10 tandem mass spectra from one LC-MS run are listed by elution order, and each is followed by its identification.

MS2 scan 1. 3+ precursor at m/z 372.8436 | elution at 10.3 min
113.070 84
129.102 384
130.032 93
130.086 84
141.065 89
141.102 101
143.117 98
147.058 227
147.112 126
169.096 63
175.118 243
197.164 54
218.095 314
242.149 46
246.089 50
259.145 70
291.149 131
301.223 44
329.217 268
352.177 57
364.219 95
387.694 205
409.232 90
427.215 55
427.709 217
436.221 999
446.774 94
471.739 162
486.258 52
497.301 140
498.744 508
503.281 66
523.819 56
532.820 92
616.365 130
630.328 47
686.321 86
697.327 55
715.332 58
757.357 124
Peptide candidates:
* C[+71.0371]APAGERGER	fairly confident
Protein's organism: Homo sapiens; Precursor neutral mass: 1115.509 Da
Marked peaks: {"y8(2+)": 436.221, "a2": 218.095, "y1": 175.118, "a1": 147.058, "y8-17(2+)": 427.709, "y7(2+)": 387.694, "y9(2+)": 471.739, "y8(3+)": 291.149, "y7-17": 757.357, "internal AP-28": 141.102, "y6-17": 686.321, "y4(2+)": 259.145, "internal AP": 169.096, "y6(2+)": 352.177, "y8-18(2+)": 427.215, "b2": 246.089}

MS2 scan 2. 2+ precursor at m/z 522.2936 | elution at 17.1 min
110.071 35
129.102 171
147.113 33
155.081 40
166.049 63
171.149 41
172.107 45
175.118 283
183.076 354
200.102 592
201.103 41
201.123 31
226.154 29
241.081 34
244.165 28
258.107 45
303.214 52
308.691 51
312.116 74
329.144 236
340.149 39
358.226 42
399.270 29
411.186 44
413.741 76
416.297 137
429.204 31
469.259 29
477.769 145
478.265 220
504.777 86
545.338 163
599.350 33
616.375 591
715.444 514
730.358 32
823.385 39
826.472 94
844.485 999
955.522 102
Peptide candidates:
* AQEVAELKR	confident
Protein's organism: Homo sapiens; Precursor neutral mass: 1042.573 Da; Order not fixed by the main ion series: A1-Q2
Marked peaks: {"y7": 844.485, "b2": 200.102, "y5": 616.375, "y6": 715.444, "b2-17": 183.076, "y1": 175.118, "b3": 329.144, "y8-17(2+)": 478.265, "y4": 545.338, "y8-18(2+)": 477.769, "y3": 416.297, "y8-17": 955.522, "y7-18": 826.472, "y7-18(2+)": 413.741, "b3-17": 312.116, "y2": 303.214, "y5(2+)": 308.691, "a2": 172.107, "internal QE": 258.107, "b4-17": 411.186, "y6(2+)": 358.226, "b2 iso1": 201.103, "y5-17": 599.350, "y3-17": 399.270}

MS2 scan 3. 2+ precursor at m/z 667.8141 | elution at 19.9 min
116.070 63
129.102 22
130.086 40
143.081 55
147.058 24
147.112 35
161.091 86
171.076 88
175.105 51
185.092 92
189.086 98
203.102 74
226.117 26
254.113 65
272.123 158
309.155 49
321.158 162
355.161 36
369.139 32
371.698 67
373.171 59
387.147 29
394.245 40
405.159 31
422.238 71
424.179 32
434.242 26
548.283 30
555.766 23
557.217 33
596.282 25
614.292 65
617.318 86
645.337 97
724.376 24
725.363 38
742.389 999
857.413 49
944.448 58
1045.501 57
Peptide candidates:
* STTTSDPPNIC[+71.0371]K	fairly confident
Protein's organism: Homo sapiens; Precursor neutral mass: 1333.614 Da
Marked peaks: {"y6": 742.389, "y2": 321.158, "b3-18": 272.123, "b2": 189.086, "y5": 645.337, "internal TT-18": 185.092, "b2-18": 171.076, "a2": 161.091, "internal TT": 203.102, "internal PPNI": 422.238, "y6(2+)": 371.698, "b4-18": 373.171, "y8": 944.448, "y9": 1045.501, "internal PPN": 309.155, "y7": 857.413, "y1-17": 130.086, "y6-17": 725.363, "y1": 147.112, "internal DPPN": 424.179, "internal TTSD": 405.159, "y4": 548.283, "y3": 434.242, "internal PPNIC[+71.0371]": 596.282, "y1-18": 129.102}

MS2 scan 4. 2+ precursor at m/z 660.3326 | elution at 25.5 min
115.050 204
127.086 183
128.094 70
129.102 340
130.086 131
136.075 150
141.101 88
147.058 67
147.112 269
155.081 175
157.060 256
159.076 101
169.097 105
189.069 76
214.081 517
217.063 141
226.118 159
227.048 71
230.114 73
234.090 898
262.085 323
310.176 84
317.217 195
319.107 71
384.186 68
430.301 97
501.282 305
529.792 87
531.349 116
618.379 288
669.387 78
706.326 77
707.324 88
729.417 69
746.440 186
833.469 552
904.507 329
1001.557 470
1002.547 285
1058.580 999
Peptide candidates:
* SC[+71.0371]GPASQSTLGLK	fairly confident
Protein's organism: Homo sapiens; Precursor neutral mass: 1318.651 Da
Marked peaks: {"y11": 1058.580, "a2": 234.090, "y8": 833.469, "y10": 1001.557, "y1-18": 129.102, "y9": 904.507, "b2": 262.085, "y10(2+)": 501.282, "y6": 618.379, "y1": 147.112, "y3": 317.217, "y7": 746.440, "internal GP-28": 127.086, "internal GP": 155.081, "internal GPA": 226.118, "y1-17": 130.086, "y5": 531.349, "internal PA": 169.097, "internal AS": 159.076, "y4": 430.301, "internal PA-28": 141.101, "y11(2+)": 529.792, "b3": 319.107, "y7-17": 729.417, "internal PASQ": 384.186}

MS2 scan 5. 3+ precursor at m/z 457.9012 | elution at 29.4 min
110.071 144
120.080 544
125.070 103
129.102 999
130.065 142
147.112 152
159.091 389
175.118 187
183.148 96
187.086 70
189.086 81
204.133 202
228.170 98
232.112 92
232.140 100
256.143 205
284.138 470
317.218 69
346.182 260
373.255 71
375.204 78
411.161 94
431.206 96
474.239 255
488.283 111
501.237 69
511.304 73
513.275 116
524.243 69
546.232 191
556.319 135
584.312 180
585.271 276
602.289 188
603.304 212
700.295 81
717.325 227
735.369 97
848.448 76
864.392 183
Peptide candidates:
* ISDAHLADTMIGK	fairly confident
Protein's organism: Homo sapiens; Precursor neutral mass: 1370.682 Da; Order not fixed by the main ion series: I1-H5, A7-M10
Marked peaks: {"y1-18": 129.102, "y2": 204.133, "y1": 147.112, "immonium H": 110.071, "y7": 735.369, "y8": 848.448, "b5": 524.243, "y3": 317.218}
Further peaks fit a co-eluting peptide: KVPWFDQQNGR (3+), giving y1 175.118, b2 228.170, y2 232.140, y3 346.182, y4 474.239, b4 511.304, y6 717.325, y7 864.392

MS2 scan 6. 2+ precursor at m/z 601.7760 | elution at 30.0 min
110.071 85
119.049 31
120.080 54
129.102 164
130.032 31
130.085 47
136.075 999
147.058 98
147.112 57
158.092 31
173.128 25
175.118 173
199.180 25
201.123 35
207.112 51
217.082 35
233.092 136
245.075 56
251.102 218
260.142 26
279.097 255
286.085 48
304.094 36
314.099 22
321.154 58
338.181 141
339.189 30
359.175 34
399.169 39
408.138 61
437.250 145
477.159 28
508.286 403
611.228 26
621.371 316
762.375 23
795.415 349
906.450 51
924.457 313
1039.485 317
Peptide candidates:
* YDEC[+71.0371]LAVYR	fairly confident
Protein's organism: Homo sapiens; Precursor neutral mass: 1201.537 Da
Marked peaks: {"immonium Y": 136.075, "y4": 508.286, "y6": 795.415, "y8": 1039.485, "y5": 621.371, "y7": 924.457, "b2": 279.097, "a2": 251.102, "y1": 175.118, "y3": 437.250, "y2": 338.181, "b3": 408.138, "y2-17": 321.154, "internal DE": 245.075, "y7-18": 906.450, "internal EC[+71.0371]-18": 286.085, "internal EC[+71.0371]": 304.094, "internal DE-28": 217.082, "internal C[+71.0371]LA": 359.175, "y1-17": 158.092}

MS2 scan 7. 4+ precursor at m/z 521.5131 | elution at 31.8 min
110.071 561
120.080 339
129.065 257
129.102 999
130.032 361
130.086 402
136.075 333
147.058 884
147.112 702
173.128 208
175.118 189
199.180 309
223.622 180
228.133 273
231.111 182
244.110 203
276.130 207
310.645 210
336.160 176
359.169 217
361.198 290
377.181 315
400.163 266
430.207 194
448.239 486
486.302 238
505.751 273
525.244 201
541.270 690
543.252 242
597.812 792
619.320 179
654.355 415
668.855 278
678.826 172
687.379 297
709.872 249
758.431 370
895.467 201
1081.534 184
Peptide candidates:
* QFTPC[+71.0371]QLLADHANSPNKK	fairly confident
Protein's organism: Homo sapiens; Precursor neutral mass: 2082.023 Da
Marked peaks: {"y1-18": 129.102, "y11(2+)": 597.812, "y1": 147.112, "y10(2+)": 541.270, "immonium H": 110.071, "y8(2+)": 448.239, "y12(2+)": 654.355, "y1-17": 130.086, "immonium F": 120.080, "b3": 377.181, "y6": 687.379, "y9(2+)": 505.751, "internal PC[+71.0371]Q": 400.163, "y13-17(2+)": 709.872, "y4": 486.302, "b3-18": 359.169, "b2": 276.130, "y8": 895.467, "y10": 1081.534}

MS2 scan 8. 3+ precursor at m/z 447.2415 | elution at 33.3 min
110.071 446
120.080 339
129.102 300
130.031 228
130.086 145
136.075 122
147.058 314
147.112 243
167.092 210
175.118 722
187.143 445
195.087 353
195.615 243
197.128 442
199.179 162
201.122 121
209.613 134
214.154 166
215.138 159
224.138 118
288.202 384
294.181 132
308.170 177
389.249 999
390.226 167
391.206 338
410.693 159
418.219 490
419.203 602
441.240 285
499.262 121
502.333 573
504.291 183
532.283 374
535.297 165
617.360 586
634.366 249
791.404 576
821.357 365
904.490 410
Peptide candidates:
* QLGHLC[+71.0371]DLTIR	fairly confident
Protein's organism: Homo sapiens; Precursor neutral mass: 1338.703 Da
Marked peaks: {"y3": 389.249, "y1": 175.118, "b4-17": 419.203, "y5": 617.360, "y6": 791.404, "y4": 502.333, "b4-18": 418.219, "immonium H": 110.071, "internal LT-28": 187.143, "internal LT-18": 197.128, "y7": 904.490, "y2": 288.202, "b5-17": 532.283, "b7-17": 821.357, "internal GH": 195.087, "prec-18(3+)": 441.240, "internal GH-28": 167.092, "internal LGH": 308.170, "a2": 214.154, "internal LT": 215.138, "b7-18(2+)": 410.693, "b4-18(2+)": 209.613, "b2-18": 224.138}

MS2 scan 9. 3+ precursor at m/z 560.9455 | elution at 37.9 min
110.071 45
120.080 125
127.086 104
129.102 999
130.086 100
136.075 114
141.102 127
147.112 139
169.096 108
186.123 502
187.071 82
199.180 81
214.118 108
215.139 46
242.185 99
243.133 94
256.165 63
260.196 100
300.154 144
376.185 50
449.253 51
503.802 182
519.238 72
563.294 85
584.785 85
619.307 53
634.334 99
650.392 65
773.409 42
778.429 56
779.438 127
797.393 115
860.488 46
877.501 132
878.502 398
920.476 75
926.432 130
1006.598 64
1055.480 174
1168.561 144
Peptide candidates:
* NVDAILEEYANC[+71.0371]KK	fairly confident
Protein's organism: Homo sapiens; Precursor neutral mass: 1679.815 Da
Marked peaks: {"y1-18": 129.102, "a2": 186.123, "y8": 1055.480, "internal DAI": 300.154, "y9": 1168.561, "y1": 147.112, "y7": 926.432, "y6": 797.393, "immonium Y": 136.075, "b2": 214.118, "y1-17": 130.086, "y5": 634.334, "y4": 563.294, "y9(2+)": 584.785, "y8-18(2+)": 519.238, "y3": 449.253}

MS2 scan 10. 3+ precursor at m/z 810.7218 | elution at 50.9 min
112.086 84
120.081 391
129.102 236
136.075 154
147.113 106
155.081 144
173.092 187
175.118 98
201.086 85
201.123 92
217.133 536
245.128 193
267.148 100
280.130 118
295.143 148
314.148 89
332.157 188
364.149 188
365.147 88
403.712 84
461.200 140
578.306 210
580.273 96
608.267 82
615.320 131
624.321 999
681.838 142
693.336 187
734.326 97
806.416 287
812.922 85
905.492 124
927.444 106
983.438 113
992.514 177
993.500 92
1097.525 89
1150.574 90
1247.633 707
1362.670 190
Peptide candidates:
* EAPFSEFFLDPGTSVLDTC[+71.0371]RK	fairly confident
Protein's organism: Homo sapiens; Precursor neutral mass: 2429.144 Da
Marked peaks: {"y11(2+)": 624.321, "y11": 1247.633, "internal PF-28": 217.133, "immonium F": 120.081, "y6": 806.416, "y1-18": 129.102, "y4": 578.306, "internal PF": 245.128, "y12": 1362.670, "internal FSE": 364.149, "internal PFS": 332.157, "y5": 693.336, "a2": 173.092, "y8": 992.514, "internal FF": 295.143, "internal PG": 155.081, "y12(2+)": 681.838, "internal PFSE": 461.200, "y11-18(2+)": 615.320, "y7": 905.492, "b3-18": 280.130, "y1": 147.113, "internal FF-28": 267.148, "y17(2+)": 993.500, "y10": 1150.574, "internal PFS-18": 314.148, "b2": 201.086, "y6(2+)": 403.712, "immonium R-17": 112.086, "internal PFSEF": 608.267}

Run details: Organism of origin: Homo sapiens. The sample: strain: A549; material: cell lysate immunoprecipitate; genotype: FGFR3 overexpression; extract: anti-FLAG immunoprecipitation. The peptides come from proteins digested with trypsin. Instrument = Orbitrap Exploris 480; fragmentation = HCD.